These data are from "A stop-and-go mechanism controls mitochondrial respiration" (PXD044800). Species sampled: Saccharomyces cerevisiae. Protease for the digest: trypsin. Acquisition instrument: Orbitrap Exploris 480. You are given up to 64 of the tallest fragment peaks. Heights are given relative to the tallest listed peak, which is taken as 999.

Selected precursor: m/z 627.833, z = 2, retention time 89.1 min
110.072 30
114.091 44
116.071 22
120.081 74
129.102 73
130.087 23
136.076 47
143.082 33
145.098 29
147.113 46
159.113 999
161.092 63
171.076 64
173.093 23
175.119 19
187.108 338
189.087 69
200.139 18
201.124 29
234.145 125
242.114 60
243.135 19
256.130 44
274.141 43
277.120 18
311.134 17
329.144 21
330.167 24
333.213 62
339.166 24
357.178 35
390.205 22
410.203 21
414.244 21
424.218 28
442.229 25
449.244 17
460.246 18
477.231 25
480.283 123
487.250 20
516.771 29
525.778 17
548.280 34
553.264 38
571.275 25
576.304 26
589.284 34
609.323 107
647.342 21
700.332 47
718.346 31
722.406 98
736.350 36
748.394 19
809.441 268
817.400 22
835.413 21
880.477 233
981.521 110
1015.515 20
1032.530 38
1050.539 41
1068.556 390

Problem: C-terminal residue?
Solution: K, that is, lysine.

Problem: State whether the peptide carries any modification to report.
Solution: None to report.

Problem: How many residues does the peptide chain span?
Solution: 12 residues long.

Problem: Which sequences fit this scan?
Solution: SVSTASLEFVSK
Certainty: 0.99

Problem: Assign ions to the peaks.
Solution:
y1	147.113
y2	234.145
y3	333.213
y4	480.283
y5	609.323
y6	722.406
y7	809.441
y8	880.477
y9	981.521
y10	1068.556
b2	187.108
b3	274.141
y1-H2O	129.102
y1-NH3	130.087
y10-H2O	1050.539
y10-H2O++	525.778
b3-H2O	256.130
b4-H2O	357.178
a2	159.113
internal TA-CO	145.098
internal ST-CO	161.092
internal ST-H2O	171.076
internal TA	173.093
internal ST	189.087
internal SL	201.124
internal LE	243.135
internal EF	277.120
internal SLE	330.167
internal LEF	390.205
internal SLEF	477.231
Imm-F	120.081

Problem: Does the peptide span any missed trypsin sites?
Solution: None.

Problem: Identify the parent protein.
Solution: Carnitine O-acetyltransferase, mitochondrial (CAT2, P32796), residues 512 to 523.

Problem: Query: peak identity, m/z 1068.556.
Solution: m/z 1068.556 is identified as y10, representing the last 10 residues (STASLEFVSK), charge 1+.